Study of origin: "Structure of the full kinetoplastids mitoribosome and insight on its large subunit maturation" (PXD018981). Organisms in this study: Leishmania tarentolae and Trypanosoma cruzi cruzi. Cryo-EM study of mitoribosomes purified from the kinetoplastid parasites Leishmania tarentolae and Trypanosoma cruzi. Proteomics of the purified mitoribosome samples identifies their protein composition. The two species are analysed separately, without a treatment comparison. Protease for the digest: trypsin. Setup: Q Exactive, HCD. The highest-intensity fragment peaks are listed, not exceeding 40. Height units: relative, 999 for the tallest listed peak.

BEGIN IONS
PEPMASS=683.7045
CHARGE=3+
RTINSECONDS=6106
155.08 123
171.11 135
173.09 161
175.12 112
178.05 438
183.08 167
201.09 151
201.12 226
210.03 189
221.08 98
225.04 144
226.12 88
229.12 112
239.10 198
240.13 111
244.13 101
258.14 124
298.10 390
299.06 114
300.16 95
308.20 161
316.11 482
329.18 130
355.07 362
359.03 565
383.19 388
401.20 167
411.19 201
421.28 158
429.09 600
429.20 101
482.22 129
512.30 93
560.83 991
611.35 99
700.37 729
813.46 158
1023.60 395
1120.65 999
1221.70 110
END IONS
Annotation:
- 155.08: int(PG)
- 171.11: int(VA)
- 173.09: a(2)
- 175.12: y(1)
- 183.08: b(2)-H2O
- 201.09: b(2)
- 201.12: int(DI-CO)
- 226.12: int(AAT-H2O)
- 229.12: int(DI)
- 240.13: int(EK-H2O)
- 244.13: int(AAT)
- 258.14: int(EK)
- 298.10: b(3)-H2O
- 300.16: int(ADI)
- 308.20: int(PPL)
- 316.11: b(3)
- 329.18: int(ASVA)
- 401.20: a(4)
- 411.19: b(4)-H2O
- 421.28: int(PPLL)
- 429.20: b(4)
- 482.22: b(5)-H2O
- 512.30: y(9)^2+
- 560.83: y(10)^2+
- 611.35: y(11)^2+
- 700.37: y(6)
- 813.46: y(7)
- 1023.60: y(9)
- 1120.65: y(10)
- 1221.70: y(11)
What it could be: {"EADIASVAATPPLLPGEKNR": "high"}
Chemical formula: C89H149N25O30
Calculated monoisotopic mass: 2048.0902 Da
Explained intensity: 70%
Bonds covered: 9 of 19
Precursor neutral mass: 2048.092 Da
Order not fixed by the main ion series: E1-A2, A5-A9, P12-L13, P15-N19